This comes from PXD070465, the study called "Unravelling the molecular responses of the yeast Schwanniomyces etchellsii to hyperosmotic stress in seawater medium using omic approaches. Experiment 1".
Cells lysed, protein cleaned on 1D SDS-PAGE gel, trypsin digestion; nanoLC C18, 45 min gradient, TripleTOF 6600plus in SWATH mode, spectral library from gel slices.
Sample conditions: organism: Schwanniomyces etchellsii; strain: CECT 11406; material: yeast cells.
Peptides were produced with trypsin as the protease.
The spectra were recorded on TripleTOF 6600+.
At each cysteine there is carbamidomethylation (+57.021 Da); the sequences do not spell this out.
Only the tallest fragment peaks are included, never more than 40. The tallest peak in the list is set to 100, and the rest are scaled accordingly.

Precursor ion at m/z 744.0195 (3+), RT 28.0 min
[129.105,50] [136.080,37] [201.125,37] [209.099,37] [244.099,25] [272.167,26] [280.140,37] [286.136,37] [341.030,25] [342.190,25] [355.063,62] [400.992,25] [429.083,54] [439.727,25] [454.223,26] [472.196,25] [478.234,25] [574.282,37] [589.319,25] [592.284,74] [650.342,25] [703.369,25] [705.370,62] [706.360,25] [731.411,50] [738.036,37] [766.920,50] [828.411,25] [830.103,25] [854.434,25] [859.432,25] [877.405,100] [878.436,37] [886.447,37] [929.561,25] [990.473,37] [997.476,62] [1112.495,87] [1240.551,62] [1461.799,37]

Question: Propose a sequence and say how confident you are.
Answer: HAAPTGGLGDLQDYMNEELAK
Probability correct: 0.99

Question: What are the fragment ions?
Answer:
201.125: y2-NH3+
280.140: b3+
478.234: b5+
574.282: b7-H2O+
589.319: y5+
592.284: b7+
703.369: y6+
705.370: b8+
877.405: b10+
997.476: y8+
1112.495: y9+
1240.551: y10+

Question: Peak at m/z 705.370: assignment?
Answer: The annotation at m/z 705.370 is b8+, which stands for the first 8 residues (HAAPTGGL), charge 1+.

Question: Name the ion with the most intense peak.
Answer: Peak at m/z 877.405, assigned b10+: the first 10 residues (HAAPTGGLGD), charge 1+.